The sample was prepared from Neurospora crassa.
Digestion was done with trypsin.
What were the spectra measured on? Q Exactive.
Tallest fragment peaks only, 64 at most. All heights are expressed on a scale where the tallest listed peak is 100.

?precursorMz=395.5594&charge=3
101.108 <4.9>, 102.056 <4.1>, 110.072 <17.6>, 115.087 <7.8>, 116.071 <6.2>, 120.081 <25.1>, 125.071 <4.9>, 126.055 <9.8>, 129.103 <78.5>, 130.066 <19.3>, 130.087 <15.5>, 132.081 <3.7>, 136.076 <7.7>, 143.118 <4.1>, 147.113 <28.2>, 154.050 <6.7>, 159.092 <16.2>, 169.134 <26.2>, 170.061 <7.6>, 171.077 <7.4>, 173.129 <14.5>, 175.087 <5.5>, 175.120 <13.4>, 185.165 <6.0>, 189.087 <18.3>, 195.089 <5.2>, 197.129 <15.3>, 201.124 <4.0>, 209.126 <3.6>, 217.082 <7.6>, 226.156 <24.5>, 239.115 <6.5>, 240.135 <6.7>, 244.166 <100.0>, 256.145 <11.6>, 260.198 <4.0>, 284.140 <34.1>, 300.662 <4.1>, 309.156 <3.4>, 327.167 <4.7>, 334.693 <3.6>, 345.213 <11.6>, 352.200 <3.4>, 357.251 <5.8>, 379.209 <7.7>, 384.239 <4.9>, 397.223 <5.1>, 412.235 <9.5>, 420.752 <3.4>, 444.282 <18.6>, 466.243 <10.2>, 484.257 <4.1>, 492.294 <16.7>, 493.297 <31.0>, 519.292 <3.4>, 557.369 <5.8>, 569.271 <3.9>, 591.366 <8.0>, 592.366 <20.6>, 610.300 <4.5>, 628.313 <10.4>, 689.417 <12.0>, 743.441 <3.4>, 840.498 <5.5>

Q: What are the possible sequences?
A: SEKPWISLPK, probability 0.99

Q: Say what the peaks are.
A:
  147.113 y1
  244.166 y2
  357.251 y3
  444.282 y4
  557.369 y5
  743.441 y6
  840.498 y7
  420.752 y7++
  217.082 b2
  628.313 b5
  129.103 y1-H2O
  130.087 y1-NH3
  226.156 y2-H2O
  412.235 y7-NH3++
  327.167 b3-H2O
  610.300 b5-H2O
  189.087 a2
  397.223 internal PWI
  484.257 internal PWIS
  101.108 immonium K
  102.056 immonium E
  159.092 immonium W

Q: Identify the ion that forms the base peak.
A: The m/z 244.166 peak is y2, meaning the last 2 residues (PK), charge 1+.

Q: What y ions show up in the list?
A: y1, y2, y3, y4, y5, y6 and y7.